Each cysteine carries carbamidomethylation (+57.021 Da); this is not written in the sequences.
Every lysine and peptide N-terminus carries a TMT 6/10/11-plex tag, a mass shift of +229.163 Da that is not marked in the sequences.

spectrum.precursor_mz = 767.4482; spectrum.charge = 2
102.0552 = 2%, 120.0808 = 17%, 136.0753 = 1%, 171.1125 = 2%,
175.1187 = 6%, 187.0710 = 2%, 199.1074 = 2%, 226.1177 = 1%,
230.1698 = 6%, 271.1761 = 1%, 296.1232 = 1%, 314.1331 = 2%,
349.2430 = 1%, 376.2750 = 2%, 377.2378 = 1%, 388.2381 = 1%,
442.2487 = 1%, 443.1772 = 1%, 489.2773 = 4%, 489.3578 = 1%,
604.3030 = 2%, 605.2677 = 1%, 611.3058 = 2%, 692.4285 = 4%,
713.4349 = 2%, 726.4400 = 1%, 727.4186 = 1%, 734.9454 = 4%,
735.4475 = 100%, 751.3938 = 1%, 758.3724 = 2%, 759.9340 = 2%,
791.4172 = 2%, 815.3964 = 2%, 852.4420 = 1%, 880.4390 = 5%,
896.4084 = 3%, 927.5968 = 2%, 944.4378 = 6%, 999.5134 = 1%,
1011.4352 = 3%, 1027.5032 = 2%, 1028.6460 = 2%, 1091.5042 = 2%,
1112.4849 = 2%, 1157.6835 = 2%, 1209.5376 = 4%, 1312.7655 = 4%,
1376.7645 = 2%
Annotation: 175.1187 -> y1+, 927.5968 -> y8+, 1028.6460 -> y9+, 1157.6835 -> y10+, 791.4172 -> b5+, 271.1761 -> y2-NH3+, 442.2487 -> b2-CH4SO+, 727.4186 -> b5-CH4SO+, 735.4475 -> precursor-CH4SO++, 102.0552 -> immonium E, 230.1698 -> tag ion
Peptide call: M(+15.99)ETALIQTILR - 0.90
Mods: oxidation on M1 | Elemental formula: C64[13C]4H121N16[15N]O20S | Cleavages seen: 5 of 10 | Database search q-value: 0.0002 | Neutral mass: 1532.882 Da

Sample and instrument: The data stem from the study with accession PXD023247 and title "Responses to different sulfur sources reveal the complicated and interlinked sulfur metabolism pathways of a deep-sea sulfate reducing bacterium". Taxonomy: Oceanidesulfovibrio marinus. Recorded for this sample: run type: fraction series; strain: CS1; material: cells. The digest was prepared with trypsin. Spectra were recorded on Q Exactive Plus using HCD fragmentation.